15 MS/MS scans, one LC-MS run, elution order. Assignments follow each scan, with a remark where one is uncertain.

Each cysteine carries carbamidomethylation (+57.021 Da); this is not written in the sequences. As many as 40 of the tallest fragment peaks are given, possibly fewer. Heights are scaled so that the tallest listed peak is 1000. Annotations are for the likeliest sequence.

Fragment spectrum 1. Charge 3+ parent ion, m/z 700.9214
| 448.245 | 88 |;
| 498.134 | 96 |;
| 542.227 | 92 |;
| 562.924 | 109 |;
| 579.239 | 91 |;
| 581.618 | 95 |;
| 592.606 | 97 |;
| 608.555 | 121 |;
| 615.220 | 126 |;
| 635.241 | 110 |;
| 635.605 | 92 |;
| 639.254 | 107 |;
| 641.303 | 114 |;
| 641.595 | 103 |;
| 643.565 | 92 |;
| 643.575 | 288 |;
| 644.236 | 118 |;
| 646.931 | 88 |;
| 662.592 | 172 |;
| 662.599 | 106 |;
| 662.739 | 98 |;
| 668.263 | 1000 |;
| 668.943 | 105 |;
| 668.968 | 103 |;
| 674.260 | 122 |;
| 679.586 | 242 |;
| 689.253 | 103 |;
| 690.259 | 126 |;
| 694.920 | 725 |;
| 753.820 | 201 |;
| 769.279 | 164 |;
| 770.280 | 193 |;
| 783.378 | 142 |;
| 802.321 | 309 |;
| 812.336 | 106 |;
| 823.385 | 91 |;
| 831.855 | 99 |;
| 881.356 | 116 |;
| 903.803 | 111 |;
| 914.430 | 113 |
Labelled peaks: 615.220 = y_5, 802.321 = y_14^2, 881.356 = y_16^2, 643.575 = y_17^3, 579.239 = b_11-H3PO4^2, 662.739 = b_12-H2O^2, 668.263 = parent-H3PO4^3, 679.586 = parent-CH4SO^3, 694.920 = parent-H2O^3
Candidates:
1. DGS(+79.97)GTPSRHS(+79.97)LSGSS(+79.97)PGM(+15.99)K	10%
2. DGS(+79.97)GTPSRHS(+79.97)LS(+79.97)GSSPGM(+15.99)K	10%
3. DGS(+79.97)GTPS(+79.97)RHSLS(+79.97)GSSPGM(+15.99)K	5%

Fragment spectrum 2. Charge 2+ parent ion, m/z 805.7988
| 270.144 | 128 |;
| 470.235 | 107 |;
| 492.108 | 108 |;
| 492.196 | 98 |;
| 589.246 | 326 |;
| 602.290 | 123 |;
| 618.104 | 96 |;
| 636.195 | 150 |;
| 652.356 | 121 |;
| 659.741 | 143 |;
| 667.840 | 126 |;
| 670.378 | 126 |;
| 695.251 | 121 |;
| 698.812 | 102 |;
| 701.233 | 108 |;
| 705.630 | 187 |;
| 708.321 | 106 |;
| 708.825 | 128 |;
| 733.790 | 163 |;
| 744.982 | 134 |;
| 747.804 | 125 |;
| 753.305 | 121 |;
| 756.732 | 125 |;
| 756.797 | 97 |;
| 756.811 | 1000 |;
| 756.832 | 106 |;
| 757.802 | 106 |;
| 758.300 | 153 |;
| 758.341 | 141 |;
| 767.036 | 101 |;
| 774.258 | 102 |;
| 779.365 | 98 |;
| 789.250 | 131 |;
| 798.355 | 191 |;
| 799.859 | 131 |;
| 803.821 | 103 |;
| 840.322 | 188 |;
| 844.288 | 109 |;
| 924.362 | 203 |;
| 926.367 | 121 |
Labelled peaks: 924.362 = y_8, 774.258 = b_6, 589.246 = b_5-H3PO4, 756.811 = parent-H3PO4^2
Candidates:
1. RS(+79.97)PS(+79.97)VSS(+79.97)PEPAEK	35%
2. RS(+79.97)PSVS(+79.97)S(+79.97)PEPAEK	5%

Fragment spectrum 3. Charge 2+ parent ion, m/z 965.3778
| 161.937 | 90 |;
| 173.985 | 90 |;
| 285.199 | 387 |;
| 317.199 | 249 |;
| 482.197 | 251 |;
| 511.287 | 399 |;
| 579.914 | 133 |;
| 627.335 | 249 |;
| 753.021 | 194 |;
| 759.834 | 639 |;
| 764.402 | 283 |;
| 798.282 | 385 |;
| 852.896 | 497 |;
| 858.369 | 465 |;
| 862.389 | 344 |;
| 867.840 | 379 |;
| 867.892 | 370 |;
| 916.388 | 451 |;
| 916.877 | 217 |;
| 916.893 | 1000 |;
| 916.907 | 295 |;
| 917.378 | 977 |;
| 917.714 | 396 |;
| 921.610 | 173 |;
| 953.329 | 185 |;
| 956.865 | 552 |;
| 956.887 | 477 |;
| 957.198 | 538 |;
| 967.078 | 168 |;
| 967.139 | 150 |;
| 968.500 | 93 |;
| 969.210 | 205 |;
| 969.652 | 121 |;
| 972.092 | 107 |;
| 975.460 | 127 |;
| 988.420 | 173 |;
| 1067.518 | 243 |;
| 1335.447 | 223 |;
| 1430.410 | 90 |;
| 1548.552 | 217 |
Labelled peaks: 482.197 = y_4, 953.329 = y_7, 285.199 = b_2, 511.287 = b_4, 1335.447 = b_10, 764.402 = b_7-H3PO4
Candidates:
1. KRPEPSS(+79.97)DY(+79.97)DLS(+79.97)PAK	50%
2. KRPEPS(+79.97)SDY(+79.97)DLS(+79.97)PAK	25%

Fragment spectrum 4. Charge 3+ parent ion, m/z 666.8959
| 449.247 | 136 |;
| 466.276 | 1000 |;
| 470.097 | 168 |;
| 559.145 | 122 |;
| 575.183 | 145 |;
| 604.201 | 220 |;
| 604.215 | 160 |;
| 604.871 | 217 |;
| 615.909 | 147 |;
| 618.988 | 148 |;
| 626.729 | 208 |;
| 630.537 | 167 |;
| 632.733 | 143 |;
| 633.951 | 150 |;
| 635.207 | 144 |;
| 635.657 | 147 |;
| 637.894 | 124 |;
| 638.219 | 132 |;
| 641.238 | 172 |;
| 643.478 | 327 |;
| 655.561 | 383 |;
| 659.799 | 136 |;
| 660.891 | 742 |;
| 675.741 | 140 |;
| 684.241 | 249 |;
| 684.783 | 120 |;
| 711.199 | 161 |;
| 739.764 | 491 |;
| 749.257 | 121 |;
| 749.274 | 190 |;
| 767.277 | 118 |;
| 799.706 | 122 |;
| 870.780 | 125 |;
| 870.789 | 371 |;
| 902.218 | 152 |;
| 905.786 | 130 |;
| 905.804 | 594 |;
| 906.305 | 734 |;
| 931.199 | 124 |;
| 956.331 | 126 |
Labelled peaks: 466.276 = y_4, 626.729 = y_8^2, 684.241 = y_9^2, 905.804 = y_12^2, 604.201 = y_12^3, 956.331 = y_13^2, 449.247 = y_4-NH3, 675.741 = y_9-NH3^2, 739.764 = y_10-H2O^2, 660.891 = parent-H2O^3, 559.145 = int AY(+79.97)ED, 906.305 = y_12^2 iso1
Candidates:
1. STAY(+79.97)EDY(+79.97)Y(+79.97)YHPPPR	25%
2. STAY(+79.97)EDYY(+79.97)Y(+79.97)HPPPR	15%
3. STAY(+79.97)EDY(+79.97)YY(+79.97)HPPPR	15%

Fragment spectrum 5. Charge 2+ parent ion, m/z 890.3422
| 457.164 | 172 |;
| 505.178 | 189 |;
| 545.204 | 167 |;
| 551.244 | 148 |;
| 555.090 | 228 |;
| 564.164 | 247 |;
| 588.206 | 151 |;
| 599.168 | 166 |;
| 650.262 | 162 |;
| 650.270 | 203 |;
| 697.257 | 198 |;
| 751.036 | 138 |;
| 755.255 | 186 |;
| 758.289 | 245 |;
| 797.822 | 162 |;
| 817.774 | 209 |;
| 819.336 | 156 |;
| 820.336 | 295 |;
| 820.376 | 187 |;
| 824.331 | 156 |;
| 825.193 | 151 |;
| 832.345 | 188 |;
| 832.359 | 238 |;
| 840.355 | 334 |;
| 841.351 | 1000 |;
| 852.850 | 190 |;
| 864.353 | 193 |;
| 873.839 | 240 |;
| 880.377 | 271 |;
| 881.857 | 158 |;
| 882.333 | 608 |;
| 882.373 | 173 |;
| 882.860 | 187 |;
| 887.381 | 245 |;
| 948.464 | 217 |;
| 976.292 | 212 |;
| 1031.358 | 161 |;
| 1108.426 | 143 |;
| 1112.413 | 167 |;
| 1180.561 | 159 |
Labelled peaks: 650.262 = y_6, 820.376 = y_8, 599.168 = b_5, 797.822 = y_15-NH3^2, 1112.413 = b_10-NH3
Candidates:
1. S(+79.97)TSNETMQAVEDGDSK picked at isotope +1	25%
2. STSNET(+79.97)MQAVEDGDSK picked at isotope +1	15%
3. STS(+79.97)NETMQAVEDGDSK picked at isotope +1	10%

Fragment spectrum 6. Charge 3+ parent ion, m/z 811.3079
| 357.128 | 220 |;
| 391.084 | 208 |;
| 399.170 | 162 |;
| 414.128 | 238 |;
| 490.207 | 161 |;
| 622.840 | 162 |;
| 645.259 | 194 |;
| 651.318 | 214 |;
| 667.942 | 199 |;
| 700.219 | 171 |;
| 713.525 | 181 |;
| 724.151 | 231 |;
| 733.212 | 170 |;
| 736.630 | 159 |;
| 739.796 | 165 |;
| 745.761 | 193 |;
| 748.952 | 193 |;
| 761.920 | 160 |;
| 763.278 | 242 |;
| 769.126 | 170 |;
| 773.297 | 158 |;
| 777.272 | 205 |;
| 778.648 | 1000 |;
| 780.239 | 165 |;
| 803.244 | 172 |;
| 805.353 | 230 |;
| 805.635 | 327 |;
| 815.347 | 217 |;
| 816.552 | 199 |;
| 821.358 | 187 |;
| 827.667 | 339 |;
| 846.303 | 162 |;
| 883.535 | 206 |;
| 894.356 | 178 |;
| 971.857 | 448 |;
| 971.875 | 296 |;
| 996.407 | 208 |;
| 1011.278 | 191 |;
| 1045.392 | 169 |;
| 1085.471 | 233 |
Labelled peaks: 745.761 = y_13^2, 971.857 = y_19^2, 1045.392 = y_20^2, 773.297 = y_23^3, 490.207 = b_6, 894.356 = y_18-H3PO4^2, 996.407 = y_20-H3PO4^2, 778.648 = parent-H3PO4^3, 805.635 = parent-NH3^3
Candidates:
1. GGGGNFGPGPGSN(+0.98)FRGGS(+79.97)DGY(+79.97)GSGR	50%

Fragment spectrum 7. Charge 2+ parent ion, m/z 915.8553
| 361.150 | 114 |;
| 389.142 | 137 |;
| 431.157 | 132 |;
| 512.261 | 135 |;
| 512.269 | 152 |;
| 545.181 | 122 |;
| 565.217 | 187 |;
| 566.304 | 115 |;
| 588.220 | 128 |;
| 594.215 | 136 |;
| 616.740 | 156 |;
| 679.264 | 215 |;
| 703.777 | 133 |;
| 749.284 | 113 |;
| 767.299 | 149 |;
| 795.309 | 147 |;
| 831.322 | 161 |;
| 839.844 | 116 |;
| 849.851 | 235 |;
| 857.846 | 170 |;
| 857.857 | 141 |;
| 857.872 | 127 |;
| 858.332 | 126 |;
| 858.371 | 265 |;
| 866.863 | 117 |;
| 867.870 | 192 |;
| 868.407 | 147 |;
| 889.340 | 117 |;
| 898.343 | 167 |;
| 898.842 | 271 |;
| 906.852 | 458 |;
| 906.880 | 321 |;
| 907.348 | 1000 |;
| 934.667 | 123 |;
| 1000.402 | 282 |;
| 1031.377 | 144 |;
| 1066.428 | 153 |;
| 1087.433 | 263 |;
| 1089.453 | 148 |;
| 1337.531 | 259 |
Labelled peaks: 512.269 = y_4, 679.264 = y_5, 1000.402 = y_8, 1087.433 = y_9, 1337.531 = y_11, 831.322 = b_7, 703.777 = y_12-H2O^2, 866.863 = parent-H3PO4^2, 906.852 = parent-H2O^2, 907.348 = parent-NH3^2
Candidates:
1. ENYSSYSSFSS(+79.97)PHMK	75%

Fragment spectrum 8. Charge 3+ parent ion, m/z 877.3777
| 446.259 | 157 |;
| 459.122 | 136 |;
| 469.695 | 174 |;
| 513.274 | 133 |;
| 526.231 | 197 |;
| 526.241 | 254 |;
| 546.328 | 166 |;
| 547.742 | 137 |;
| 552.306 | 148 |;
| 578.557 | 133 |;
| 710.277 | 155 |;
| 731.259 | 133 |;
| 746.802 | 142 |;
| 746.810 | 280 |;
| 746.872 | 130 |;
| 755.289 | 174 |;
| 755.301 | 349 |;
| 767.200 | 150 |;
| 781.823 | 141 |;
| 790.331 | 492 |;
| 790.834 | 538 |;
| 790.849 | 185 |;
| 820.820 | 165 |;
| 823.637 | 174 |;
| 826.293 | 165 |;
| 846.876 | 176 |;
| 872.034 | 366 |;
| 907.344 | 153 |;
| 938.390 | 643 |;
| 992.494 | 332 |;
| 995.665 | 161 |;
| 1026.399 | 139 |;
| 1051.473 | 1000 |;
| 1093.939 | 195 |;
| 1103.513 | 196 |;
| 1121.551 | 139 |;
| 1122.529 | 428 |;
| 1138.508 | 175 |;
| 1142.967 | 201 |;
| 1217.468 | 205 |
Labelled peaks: 446.259 = y_4, 992.494 = y_10, 746.810 = y_13^2, 790.331 = y_14^2, 846.876 = y_15^2, 710.277 = b_6, 938.390 = b_8, 469.695 = b_8^2, 1051.473 = b_9, 526.241 = b_9^2, 1138.508 = b_10, 755.301 = b_12^2, 1103.513 = y_11-H2O, 781.823 = y_14-NH3^2, 790.834 = y_14^2 iso1
Candidates:
1. HEQADEDLLSQY(+79.97)EN(+0.98)GSSTVVEAK	75%

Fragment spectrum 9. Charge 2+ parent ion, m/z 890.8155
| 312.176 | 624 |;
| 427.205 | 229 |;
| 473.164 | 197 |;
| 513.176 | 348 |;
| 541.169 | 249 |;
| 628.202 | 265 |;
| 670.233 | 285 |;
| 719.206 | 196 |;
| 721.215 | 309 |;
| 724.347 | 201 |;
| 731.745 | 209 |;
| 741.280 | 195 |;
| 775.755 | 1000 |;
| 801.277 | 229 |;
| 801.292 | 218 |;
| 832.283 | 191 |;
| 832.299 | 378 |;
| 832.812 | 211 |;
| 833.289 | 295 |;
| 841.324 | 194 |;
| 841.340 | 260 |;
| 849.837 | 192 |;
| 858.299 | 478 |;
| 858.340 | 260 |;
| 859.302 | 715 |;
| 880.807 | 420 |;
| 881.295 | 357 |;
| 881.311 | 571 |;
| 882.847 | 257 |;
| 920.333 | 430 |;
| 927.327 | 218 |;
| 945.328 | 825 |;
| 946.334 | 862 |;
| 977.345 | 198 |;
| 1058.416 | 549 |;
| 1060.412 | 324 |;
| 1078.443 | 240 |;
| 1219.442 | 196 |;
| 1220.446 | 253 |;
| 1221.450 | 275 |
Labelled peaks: none
Candidates: not identified

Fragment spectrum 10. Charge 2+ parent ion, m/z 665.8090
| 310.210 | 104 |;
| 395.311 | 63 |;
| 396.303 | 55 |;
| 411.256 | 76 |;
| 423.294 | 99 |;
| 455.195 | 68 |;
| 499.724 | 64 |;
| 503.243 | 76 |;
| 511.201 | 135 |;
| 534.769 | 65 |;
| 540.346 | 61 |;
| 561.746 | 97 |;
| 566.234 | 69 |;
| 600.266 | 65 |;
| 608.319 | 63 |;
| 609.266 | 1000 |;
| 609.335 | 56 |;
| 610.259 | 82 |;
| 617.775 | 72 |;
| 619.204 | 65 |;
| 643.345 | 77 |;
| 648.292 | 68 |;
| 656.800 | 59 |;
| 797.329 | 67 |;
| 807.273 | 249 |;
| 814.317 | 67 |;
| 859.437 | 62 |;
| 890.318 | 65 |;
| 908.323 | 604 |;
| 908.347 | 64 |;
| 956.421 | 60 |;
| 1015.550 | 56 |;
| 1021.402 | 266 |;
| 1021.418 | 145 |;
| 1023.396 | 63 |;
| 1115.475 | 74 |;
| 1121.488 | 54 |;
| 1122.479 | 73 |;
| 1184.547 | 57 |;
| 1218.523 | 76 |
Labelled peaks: 807.273 = y_6, 908.323 = y_7, 1021.402 = y_8, 511.201 = y_8^2, 609.266 = y_10^2, 310.210 = b_3, 423.294 = b_4, 890.318 = y_7-H2O, 600.266 = y_10-H2O^2, 656.800 = parent-H2O^2, 411.256 = int PVIT, 814.317 = int PVITCY(+79.97)
Candidates:
1. LPVITCY(+79.97)ADAK	70%

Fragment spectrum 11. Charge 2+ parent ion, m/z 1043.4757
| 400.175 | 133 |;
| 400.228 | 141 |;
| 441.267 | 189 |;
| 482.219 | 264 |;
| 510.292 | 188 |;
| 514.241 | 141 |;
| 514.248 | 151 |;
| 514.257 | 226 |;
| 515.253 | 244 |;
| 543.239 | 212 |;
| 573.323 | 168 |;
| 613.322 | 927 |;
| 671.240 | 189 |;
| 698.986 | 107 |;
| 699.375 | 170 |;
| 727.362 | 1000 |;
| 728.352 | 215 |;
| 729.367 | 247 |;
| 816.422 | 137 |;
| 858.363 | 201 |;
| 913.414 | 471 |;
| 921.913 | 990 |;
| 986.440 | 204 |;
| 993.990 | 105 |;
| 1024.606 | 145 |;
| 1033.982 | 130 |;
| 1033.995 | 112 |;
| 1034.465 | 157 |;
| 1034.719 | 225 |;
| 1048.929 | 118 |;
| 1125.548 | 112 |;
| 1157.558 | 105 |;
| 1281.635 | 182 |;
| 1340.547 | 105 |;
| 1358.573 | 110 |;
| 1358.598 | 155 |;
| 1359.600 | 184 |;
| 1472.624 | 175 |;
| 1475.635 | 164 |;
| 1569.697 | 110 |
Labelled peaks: 573.323 = y_5, 1358.598 = y_11, 1472.624 = y_12, 921.913 = y_16^2, 986.440 = y_17^2, 514.248 = b_5, 613.322 = b_6, 727.362 = b_7, 913.414 = y_16-NH3^2, 993.990 = parent-H3PO4^2, 1033.982 = parent-H2O^2, 1034.465 = parent-NH3^2, 543.239 = int PSETQ, 515.253 = b_5 iso1, 1359.600 = y_11 iso1
Candidates:
1. IEVGDVNPSETQY(+79.97)ISEPK picked at isotope +1	40%
2. IEVGDVNPSET(+79.97)QYISEPK picked at isotope +1	10%
3. IEVGDVNPS(+79.97)ETQYISEPK picked at isotope +1	5%

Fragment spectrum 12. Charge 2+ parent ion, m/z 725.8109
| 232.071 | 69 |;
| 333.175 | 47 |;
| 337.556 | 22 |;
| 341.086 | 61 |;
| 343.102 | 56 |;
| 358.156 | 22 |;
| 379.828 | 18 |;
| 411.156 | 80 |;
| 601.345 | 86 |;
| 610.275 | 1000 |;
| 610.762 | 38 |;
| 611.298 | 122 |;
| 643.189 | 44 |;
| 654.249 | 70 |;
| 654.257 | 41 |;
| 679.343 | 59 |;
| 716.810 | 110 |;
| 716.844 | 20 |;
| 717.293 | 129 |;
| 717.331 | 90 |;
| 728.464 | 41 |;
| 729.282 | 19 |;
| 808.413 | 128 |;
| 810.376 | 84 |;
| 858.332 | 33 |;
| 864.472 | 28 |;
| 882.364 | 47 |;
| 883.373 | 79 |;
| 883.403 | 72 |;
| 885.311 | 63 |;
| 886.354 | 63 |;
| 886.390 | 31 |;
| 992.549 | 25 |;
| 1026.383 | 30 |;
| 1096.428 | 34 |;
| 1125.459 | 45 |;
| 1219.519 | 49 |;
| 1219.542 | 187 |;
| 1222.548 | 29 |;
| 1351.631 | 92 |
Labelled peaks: none
Candidates: no reliable match

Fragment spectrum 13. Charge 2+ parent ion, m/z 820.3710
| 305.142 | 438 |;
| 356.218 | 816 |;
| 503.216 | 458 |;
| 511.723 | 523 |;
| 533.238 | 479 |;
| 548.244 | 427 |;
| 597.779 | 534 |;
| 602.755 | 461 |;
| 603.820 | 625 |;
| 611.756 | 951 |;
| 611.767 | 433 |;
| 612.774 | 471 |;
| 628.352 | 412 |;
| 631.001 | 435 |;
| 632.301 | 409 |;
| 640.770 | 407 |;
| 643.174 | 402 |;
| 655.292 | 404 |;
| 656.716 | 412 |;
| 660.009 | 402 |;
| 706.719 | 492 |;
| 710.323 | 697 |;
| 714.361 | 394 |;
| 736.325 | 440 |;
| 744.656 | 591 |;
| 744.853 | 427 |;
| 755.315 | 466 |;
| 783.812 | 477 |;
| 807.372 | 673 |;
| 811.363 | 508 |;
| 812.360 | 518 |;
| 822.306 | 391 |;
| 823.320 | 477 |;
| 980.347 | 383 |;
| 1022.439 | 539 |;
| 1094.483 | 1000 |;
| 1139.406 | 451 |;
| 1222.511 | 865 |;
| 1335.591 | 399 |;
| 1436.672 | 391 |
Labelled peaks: 305.142 = y_3, 822.306 = b_6, 1022.439 = b_8, 511.723 = b_8^2, 1222.511 = b_10, 611.756 = b_10^2, 1335.591 = b_11, 1436.672 = b_12, 503.216 = b_8-NH3^2, 602.755 = b_10-H2O^2, 710.323 = b_12-NH3^2, 811.363 = parent-H2O^2
Candidates:
1. AY(+79.97)HEQLTVAEITNA	40%

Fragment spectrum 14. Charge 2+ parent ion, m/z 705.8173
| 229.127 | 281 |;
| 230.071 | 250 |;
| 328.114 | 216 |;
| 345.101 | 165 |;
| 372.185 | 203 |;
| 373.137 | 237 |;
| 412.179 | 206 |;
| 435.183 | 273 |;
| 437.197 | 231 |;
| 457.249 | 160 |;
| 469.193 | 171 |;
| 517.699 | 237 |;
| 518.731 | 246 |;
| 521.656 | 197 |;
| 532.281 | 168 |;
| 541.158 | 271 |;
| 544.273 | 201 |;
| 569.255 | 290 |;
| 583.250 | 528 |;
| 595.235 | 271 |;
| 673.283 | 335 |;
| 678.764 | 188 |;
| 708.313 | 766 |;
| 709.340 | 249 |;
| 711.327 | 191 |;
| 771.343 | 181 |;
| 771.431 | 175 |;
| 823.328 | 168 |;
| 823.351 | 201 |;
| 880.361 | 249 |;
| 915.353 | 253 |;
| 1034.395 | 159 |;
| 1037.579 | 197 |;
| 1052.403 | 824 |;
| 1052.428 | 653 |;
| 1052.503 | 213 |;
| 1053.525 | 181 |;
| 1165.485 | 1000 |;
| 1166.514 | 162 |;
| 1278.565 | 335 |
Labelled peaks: 595.235 = b_4, 708.313 = b_5, 823.328 = b_6, 412.179 = b_6^2, 880.361 = b_7, 469.193 = b_8^2, 1052.403 = b_9, 1165.485 = b_10, 583.250 = b_10^2, 1278.565 = b_11, 1034.395 = b_9-H2O, 517.699 = b_9-H2O^2, 345.101 = int DGGD
Candidates:
1. HLY(+79.97)TLDGGDIIN	99%
PTMs: phosphorylation on Y3
Theoretical neutral mass: 1409.6228 Da
Intensity explained: 44%
Protein match: Small ribosomal subunit protein RACK1 (RACK1, P63244)
Position in protein: 226-237
Protein's organism: Homo sapiens

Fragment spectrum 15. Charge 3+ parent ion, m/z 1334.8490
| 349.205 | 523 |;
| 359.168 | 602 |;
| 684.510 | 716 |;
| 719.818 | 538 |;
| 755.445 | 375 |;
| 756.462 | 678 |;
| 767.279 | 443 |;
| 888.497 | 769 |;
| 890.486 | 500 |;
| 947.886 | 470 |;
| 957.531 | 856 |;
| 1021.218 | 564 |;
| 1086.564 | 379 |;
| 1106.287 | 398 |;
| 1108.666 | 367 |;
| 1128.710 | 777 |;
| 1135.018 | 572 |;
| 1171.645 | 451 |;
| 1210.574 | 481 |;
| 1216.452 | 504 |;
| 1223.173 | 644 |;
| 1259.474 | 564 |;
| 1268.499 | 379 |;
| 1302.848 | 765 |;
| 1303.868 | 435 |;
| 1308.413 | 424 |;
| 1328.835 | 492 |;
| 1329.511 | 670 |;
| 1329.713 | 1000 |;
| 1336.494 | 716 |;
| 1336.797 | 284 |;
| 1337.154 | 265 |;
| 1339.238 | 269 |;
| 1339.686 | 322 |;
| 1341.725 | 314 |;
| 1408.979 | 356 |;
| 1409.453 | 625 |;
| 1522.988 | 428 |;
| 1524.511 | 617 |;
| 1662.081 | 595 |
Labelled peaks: none
Candidates: not identified

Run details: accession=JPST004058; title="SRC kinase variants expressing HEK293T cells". Species: Homo sapiens. Proteins were cut into peptides with trypsin.